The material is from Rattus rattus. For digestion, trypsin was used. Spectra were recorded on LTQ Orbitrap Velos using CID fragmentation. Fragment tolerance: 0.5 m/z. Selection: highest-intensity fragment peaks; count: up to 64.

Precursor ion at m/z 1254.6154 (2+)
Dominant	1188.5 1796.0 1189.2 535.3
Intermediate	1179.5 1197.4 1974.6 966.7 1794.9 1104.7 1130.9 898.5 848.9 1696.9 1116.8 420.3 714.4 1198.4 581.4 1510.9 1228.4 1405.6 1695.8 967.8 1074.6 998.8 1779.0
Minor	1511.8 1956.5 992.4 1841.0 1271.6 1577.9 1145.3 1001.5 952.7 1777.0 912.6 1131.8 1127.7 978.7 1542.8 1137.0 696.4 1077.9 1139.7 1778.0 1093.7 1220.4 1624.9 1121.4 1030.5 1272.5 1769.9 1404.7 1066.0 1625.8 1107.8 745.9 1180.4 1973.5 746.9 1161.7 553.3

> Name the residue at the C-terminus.
It is aspartate (D).

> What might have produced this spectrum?
[+304.2054]-DDK[+304.2054]HGGYENAVHSGALDD
Confidence: confident

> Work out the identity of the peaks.
420.3  b1+
535.3  b2+
696.4  y7-H2O+
714.4  y7+
966.7  b12++
978.7  y16-H2O++
998.8  y10+
1104.7  b4+
1127.7  y11+
1130.9  b16++
1161.7  b5+
1188.5  b17++
1404.7  y14+
1510.9  b8+
1511.8  b8+ 13C
1624.9  b9+
1625.8  b9+ 13C
1695.8  b10+
1777.0  b11-H2O+
1794.9  b11+

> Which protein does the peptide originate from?
T-complex protein 1 subunit alpha (Tcp1, P28480, Rattus norvegicus), residues 539 to 556.

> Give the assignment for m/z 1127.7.
m/z 1127.7 is identified as y11+, representing the last 11 residues (ENAVHSGALDD), charge 1+.

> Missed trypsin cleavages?
The count is 1, after K3.